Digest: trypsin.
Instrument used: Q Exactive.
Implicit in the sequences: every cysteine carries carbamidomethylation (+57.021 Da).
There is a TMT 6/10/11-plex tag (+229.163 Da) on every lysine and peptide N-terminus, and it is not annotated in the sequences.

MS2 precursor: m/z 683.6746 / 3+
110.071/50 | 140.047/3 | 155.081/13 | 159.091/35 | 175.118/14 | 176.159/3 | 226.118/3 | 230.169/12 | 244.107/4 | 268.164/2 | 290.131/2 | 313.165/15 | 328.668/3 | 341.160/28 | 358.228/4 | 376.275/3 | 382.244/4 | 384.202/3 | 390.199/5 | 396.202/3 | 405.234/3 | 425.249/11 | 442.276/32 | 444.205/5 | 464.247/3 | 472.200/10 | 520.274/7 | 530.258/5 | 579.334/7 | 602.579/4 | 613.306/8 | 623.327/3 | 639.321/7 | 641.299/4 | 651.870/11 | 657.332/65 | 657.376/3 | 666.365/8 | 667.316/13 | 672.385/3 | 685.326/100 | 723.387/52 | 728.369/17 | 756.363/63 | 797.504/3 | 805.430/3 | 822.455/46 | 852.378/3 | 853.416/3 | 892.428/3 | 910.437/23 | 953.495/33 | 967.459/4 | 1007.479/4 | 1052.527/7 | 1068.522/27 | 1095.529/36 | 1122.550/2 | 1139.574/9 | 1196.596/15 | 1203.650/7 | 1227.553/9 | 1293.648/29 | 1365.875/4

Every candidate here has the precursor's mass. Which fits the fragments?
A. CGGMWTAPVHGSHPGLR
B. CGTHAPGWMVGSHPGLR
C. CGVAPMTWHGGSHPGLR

B - CGTHAPGWMVGSHPGLR. Ion matches (b and y): 6 for A, 16 for B and 6 for C.

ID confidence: 99%
Annotation: 175.118 (y1), 442.276 (y4), 579.334 (y5), 666.365 (y6), 723.387 (y7), 822.455 (y8), 953.495 (y9), 1139.574 (y10), 1196.596 (y11), 1293.648 (y12), 390.199 (b1), 685.326 (b4), 756.363 (b5), 853.416 (b6), 910.437 (b7), 1227.553 (b9), 425.249 (y4-NH3), 805.430 (y8-NH3), 1122.550 (y10-NH3), 530.258 (b3-H2O), 667.316 (b4-H2O), 892.428 (b7-H2O), 520.274 (a3), 657.332 (a4), 728.369 (a5), 155.081 (int. PG), 226.118 (int. APG), 244.107 (int. GW), 268.164 (int. PGL), 341.160 (int. PGW), 472.200 (int. PGWM), 110.071 (imm. H), 159.091 (imm. W), 230.169 (cleaved tag)